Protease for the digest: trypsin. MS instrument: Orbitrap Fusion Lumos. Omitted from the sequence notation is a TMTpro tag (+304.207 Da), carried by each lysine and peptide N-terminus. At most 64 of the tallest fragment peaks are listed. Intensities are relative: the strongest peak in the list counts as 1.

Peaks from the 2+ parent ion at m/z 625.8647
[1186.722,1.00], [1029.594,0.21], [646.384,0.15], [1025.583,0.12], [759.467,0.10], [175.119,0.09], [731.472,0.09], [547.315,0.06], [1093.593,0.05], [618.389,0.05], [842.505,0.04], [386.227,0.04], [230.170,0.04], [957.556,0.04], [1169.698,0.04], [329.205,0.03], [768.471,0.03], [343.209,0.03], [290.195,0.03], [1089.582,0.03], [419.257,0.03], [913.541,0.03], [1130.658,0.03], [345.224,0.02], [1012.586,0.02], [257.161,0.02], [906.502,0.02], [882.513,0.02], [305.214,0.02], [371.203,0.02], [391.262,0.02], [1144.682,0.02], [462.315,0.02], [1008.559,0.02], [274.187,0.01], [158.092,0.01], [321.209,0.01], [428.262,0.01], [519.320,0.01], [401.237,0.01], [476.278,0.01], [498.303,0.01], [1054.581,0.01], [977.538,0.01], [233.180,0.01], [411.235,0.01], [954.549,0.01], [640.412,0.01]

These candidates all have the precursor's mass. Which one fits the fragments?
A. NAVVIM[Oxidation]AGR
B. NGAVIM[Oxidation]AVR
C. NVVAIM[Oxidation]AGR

The answer is B, NGAVIM[Oxidation]AVR. Per candidate, the matched b and y ions number 2 for A, 10 for B and 2 for C.

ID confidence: 0.99
Ion assignments:
* 646.384 = b_4+
* 759.467 = b_5+
* 175.119 = y_1+
* 731.472 = a_5+
* 547.315 = b_3+
* 618.389 = a_4+
* 842.505 = b_6-CH4SO+
* 768.471 = y_8-CH4SO+
* 419.257 = b_1+
* 913.541 = b_7-CH4SO+
* 345.224 = y_3+
* 257.161 = y_2-NH3+
* 906.502 = b_6+
* 305.214 = cleaved tag
* 391.262 = a_1+
* 274.187 = y_2+
* 158.092 = y_1-NH3+
* 428.262 = y_4-CH4SO+
* 519.320 = a_3+
* 476.278 = b_2+
* 977.538 = b_7+
* 640.412 = y_6-CH4SO+